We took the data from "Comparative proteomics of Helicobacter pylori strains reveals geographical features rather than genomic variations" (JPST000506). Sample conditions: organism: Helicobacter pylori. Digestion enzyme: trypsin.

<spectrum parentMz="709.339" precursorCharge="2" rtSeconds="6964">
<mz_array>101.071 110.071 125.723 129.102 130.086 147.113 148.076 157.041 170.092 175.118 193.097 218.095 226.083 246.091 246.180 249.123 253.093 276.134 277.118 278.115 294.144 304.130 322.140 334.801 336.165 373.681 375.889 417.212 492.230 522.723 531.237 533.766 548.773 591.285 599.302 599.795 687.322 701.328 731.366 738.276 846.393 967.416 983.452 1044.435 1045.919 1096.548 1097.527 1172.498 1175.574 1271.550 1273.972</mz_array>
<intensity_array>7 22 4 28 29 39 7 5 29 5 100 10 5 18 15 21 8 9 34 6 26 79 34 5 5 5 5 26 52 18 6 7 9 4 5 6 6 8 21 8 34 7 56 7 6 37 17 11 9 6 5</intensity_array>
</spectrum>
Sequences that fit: {"[+57.0215]-YTIHDENNQVK": "high, 85%"}
Modifications: carbamidomethylation on the N-terminus
Molecular formula: C60H92N18O22
Intensity explained: 72%
Cleavages seen: 8 of 10
Source protein: Small ribosomal subunit protein uS17 (rpsQ, P66449)
Organism: Helicobacter pylori
Assignments: imm(Q) at 101.07, imm(H) at 110.07, y1-H2O at 129.10, y1-NH3 at 130.09, y1 at 147.11, a1 at 193.10, y2 at 246.18, int(HD) at 253.09, a2 at 294.14, b2-H2O at 304.13, b2 at 322.14, b3-H2O at 417.21, y8(2+) at 492.23, b8(2+) at 522.72, y9(2+) at 548.77, y10(2+) at 599.30, y6 at 731.37, y7 at 846.39, y8 at 983.45, b8 at 1044.44, y9 at 1096.55, b9 at 1172.50, b10 at 1271.55